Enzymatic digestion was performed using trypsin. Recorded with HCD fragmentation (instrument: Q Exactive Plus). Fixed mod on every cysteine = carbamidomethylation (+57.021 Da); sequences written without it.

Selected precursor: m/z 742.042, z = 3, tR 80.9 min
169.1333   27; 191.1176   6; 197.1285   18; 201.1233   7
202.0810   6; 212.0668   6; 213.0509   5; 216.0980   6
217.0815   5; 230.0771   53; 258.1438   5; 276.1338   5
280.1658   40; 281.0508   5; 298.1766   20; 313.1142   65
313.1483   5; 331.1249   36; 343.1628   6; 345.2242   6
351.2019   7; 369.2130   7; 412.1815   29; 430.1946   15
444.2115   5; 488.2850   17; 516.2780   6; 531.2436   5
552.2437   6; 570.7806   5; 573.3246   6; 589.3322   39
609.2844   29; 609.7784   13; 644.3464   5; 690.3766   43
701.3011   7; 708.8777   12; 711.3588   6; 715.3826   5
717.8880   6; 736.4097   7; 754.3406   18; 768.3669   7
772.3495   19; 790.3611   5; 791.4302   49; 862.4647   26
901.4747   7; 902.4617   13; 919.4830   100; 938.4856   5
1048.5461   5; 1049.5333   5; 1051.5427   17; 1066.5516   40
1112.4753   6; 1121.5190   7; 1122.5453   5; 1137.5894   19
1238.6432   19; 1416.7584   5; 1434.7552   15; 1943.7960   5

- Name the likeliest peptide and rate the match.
  NDTVTTSAPVTAFGATTTNNIK 0.99

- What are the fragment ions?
  y9: 919.4830
b3-H2O: 313.1142
b2: 230.0771
y7: 791.4302
y6: 690.3766
PVT-H2O internal: 280.1658
y10: 1066.5516
y5: 589.3322
b3: 331.1249
b4-H2O: 412.1815
PV-CO internal: 169.1333
y8: 862.4647
PVT internal: 298.1766
y12: 1238.6432
y11: 1137.5894
b8-H2O: 772.3495
PV internal: 197.1285
y4: 488.2850
b4: 430.1946
y14: 1434.7552
y9-NH3: 902.4617
y14-H2O 2+: 708.8777
y9-H2O: 901.4747
b7-H2O: 701.3011
APVT internal: 369.2130
TV internal: 201.1233
b2-H2O: 212.0668
y14 2+: 717.8880
TN internal: 216.0980
a2: 202.0810
b8: 790.3611
y10-NH3: 1049.5333
AFG internal: 276.1338
DT internal: 217.0815
b5: 531.2436
y14-H2O: 1416.7584
y10-H2O: 1048.5461
y19-H2O 2+: 938.4856
b2-NH3: 213.0509